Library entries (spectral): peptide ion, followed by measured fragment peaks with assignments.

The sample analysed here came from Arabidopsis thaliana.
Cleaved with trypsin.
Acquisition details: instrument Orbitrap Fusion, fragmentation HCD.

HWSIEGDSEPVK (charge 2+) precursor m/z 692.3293
92.147	37	?
97.933	38	?
110.071	635	immonium H
129.102	78	y1-H2O+
130.085	73	y1-NH3+
147.112	200	y1+
159.092	116	immonium W
163.551	56	?
164.098	55	?
165.077	103	?
169.134	121	?
181.622	176	?
205.038	64	?
211.912	70	?
246.181	65	y2+
296.151	670	a2+
324.146	870	b2+
343.234	724	y3+
524.260	91	b4+
559.308	295	y5+
683.328	178	p-H2O++
731.353	136	y7+
825.349	184	b7+
860.398	135	y8+
912.387	109	b8+
973.487	192	y9+
1023.419	175	b9-H2O+
1041.427	312	b9+
1060.516	999	y10+
1246.599	417	y11+
Est. probability: 99%

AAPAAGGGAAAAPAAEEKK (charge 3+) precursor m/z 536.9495
115.086	146	a2+
129.102	187	y1-H2O+
141.102	155	AP-CO internal
147.113	105	y1+
169.097	220	AP internal
181.635	164	?
240.134	332	b3+
277.140	168	?
312.659	171	?
314.144	146	?
353.659	95	?
354.165	94	?
367.171	104	?
376.175	141	?
386.714	593	y7++
411.198	92	PAAGGG internal
422.234	109	y8++
454.184	125	?
476.198	126	?
482.237	290	?
483.703	121	?
484.201	524	?
493.207	516	?
497.210	195	?
506.216	521	?
506.710	102	?
515.221	628	?
528.234	224	?
553.273	515	b8+
604.331	98	y5+
624.312	341	b9+
675.369	165	y6+
695.348	164	b10+
733.889	116	y17++
772.421	999	y7+
834.448	139	?
843.458	178	y8+
844.443	104	?
914.493	150	y9+
986.546	96	?
Est. probability: 99%

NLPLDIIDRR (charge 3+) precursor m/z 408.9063
86.096	358	immonium L/I
112.087	69	immonium R-NH3
138.091	93	?
141.102	192	?
155.117	335	?
159.090	60	?
166.113	255	y2++
175.119	419	y1+
181.634	156	?
183.113	250	?
183.149	382	LP-CO internal
200.139	941	a2+
201.123	93	LD-CO internal
211.144	132	LP internal
225.203	59	?
228.136	65	b2+
229.118	94	LD internal
248.091	50	?
263.138	73	?
274.350	52	?
302.155	56	?
314.193	107	y2-NH3+
326.172	313	PLD internal
331.221	335	y2+
333.198	167	y8+++
336.711	401	y5++
342.201	70	LDI internal
394.226	174	y6++
439.257	79	LPLD internal
446.249	74	y3+
450.767	470	y7++
490.285	69	y8-H2O++
499.295	999	y8++
541.330	70	?
542.303	73	y4-NH3+
655.386	80	y5-NH3+
770.426	198	y6-NH3+
841.478	104	?
883.508	95	y7-NH3+
931.253	58	?
Est. probability: 99%

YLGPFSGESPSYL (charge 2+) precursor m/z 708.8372
119.049	44	?
120.081	40	immonium F
132.101	96	y1+
136.075	999	immonium Y
136.087	49	?
167.081	46	SP-H2O internal
181.625	97	?
185.091	62	SP internal
205.097	34	?
217.134	37	?
223.108	43	SY-CO internal
249.160	127	a2+
251.103	47	SY internal
254.113	43	?
277.154	40	b2+
295.166	202	y2+
302.148	43	GPF internal
330.147	36	?
387.240	30	?
389.179	39	GPFS internal
430.227	31	?
479.251	154	y4+
557.241	51	?
575.244	53	?
578.293	33	b5+
585.244	30	?
656.777	39	?
662.281	51	?
665.333	33	b6+
668.789	44	?
669.275	39	?
677.792	137	?
678.283	78	?
686.799	84	?
828.355	67	?
851.391	72	b8+
920.408	97	b9-H2O+
938.430	93	b9+
1104.504	133	b11-H2O+
1122.516	62	b11+
Est. probability: 99%

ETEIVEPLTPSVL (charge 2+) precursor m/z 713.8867
93.830	96	?
110.071	519	?
114.360	107	?
120.081	187	?
157.538	130	?
167.081	438	PS-H2O internal
181.620	561	?
181.640	323	?
185.093	282	PS internal
187.108	174	SV internal
200.622	133	?
210.181	135	?
213.088	209	b2-H2O+
231.171	177	y2+
235.583	150	?
266.150	451	PSV-H2O internal
284.161	331	PSV internal
312.194	364	PLT internal
324.121	203	?
342.130	369	b3-H2O+
360.142	559	b3+
415.256	999	y4+
427.219	273	?
455.218	236	b4-H2O+
473.223	190	b4+
496.276	200	PLTPS internal
516.301	214	y5+
540.311	170	?
572.294	274	b5+
696.381	193	?
701.331	209	b6+
726.441	416	y7+
827.767	157	?
1259.017	196	?
Est. probability: 99%

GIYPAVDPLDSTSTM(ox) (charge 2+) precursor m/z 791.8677
136.075	999	immonium Y
143.118	115	a2+
147.112	99	?
166.053	615	y1+
169.097	181	?
169.133	152	?
171.112	127	b2+
181.619	84	?
197.129	173	?
199.108	211	?
227.103	311	?
260.197	111	?
267.101	473	y2+
268.166	169	PAV internal
318.112	208	?
326.171	390	DPL internal
334.175	112	b3+
354.134	151	y3+
383.193	566	PAVD internal
413.203	95	PLDS internal
438.272	93	?
441.199	156	DPLD internal
514.252	94	PLDST internal
546.257	162	?
573.343	126	a6+
601.332	100	b6+
611.269	160	?
628.857	225	?
629.361	413	?
708.356	176	?
742.407	101	?
867.380	291	y8+
896.431	84	?
959.543	169	?
982.409	99	y9+
1059.614	90	?
1249.558	112	y12+
1256.708	202	?
1257.714	430	?
1386.761	91	?
Est. probability: 99%